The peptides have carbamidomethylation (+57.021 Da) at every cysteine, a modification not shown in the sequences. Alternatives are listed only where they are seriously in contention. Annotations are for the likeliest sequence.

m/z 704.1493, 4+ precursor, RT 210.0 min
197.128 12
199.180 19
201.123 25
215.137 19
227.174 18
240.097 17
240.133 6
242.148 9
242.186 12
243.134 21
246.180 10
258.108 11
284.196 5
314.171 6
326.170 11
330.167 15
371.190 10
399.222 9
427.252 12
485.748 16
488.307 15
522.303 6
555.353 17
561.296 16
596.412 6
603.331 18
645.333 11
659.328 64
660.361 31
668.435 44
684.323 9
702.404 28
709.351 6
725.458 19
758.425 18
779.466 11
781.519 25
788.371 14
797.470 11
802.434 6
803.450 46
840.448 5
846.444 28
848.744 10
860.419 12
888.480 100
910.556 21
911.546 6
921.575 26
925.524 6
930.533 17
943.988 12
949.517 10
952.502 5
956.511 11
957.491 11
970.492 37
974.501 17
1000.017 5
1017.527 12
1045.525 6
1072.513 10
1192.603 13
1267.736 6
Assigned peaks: 888.480 y15++, 803.450 y7, 668.435 b6, 702.404 y6, 781.519 b7, 910.556 b8, 758.425 y13++, 603.331 y5, 555.353 b5, 488.307 y4, 943.988 y16-NH3++, 427.252 internal ELAL, 242.186 b2, 645.333 internal PYIRD, 371.190 internal LEQ, 246.180 y2, 949.517 b16++, 314.171 internal ELA, 952.502 y16++
Top hit: LKELALLEQPYIRDTNITVDELVK (99%)
Modified residues: none; Chemical formula: C127H213N31O40; Theoretical neutral mass: 2812.5586 Da; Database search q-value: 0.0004; Precursor neutral mass: 2812.568 Da; Residues whose order the peaks leave open: L1-K2, E3-A5, P10-Y11, I12-N16, E21-L22, V23-K24

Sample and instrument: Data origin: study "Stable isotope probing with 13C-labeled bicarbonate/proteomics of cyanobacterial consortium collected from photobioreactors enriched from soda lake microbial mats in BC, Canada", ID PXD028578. The analysed material came from Phormidium sp. OSCR. Stable isotope probing with 13C-bicarbonate combined with metaproteomics was used to follow carbon transfer from the cyanobacterium Candidatus Phormidium alkaliphilum to heterotrophic members of an alkaliphilic soda-lake consortium. Cultures from a stirred photobioreactor received 2% 13C bicarbonate under a 16:8 h light:dark cycle. Samples were taken initially and at the end of each day and night over two days. Recorded for this sample: material: cell pellet; treatment: 13C-bicarbonate (2% 13C); setting: stirred photobioreactor, 16:8 h light:dark. Enzyme: trypsin. Instrument: Q Exactive (fragmentation by HCD).